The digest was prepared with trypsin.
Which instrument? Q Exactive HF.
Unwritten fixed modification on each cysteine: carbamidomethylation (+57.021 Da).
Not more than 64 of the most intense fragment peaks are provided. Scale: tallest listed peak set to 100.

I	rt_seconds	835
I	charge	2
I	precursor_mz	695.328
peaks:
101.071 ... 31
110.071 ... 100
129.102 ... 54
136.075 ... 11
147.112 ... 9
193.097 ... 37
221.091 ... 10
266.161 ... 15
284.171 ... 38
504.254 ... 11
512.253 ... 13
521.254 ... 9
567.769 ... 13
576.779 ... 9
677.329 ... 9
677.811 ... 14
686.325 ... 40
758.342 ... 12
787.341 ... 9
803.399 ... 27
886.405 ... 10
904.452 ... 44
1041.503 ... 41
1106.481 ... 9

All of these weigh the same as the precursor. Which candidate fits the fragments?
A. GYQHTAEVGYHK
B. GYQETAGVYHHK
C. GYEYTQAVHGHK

It is A, GYQHTAEVGYHK. Ion types: b and y; matched: 11 for A, 6 for B and 4 for C.

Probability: 99%
Fragment matches:
m/z 101.071: immonium Q
m/z 110.071: immonium H
m/z 129.102: y1-H2O
m/z 136.075: immonium Y
m/z 147.112: y1
m/z 193.097: a2
m/z 221.091: b2
m/z 266.161: y2-H2O
m/z 284.171: y2
m/z 504.254: y4
m/z 512.253: y9-H2O(2+)
m/z 521.254: y9(2+)
m/z 576.779: y10-NH3(2+)
m/z 686.325: p-H2O(2+)
m/z 787.341: b7
m/z 803.399: y7
m/z 886.405: b8
m/z 904.452: y8
m/z 1041.503: y9
m/z 1106.481: b10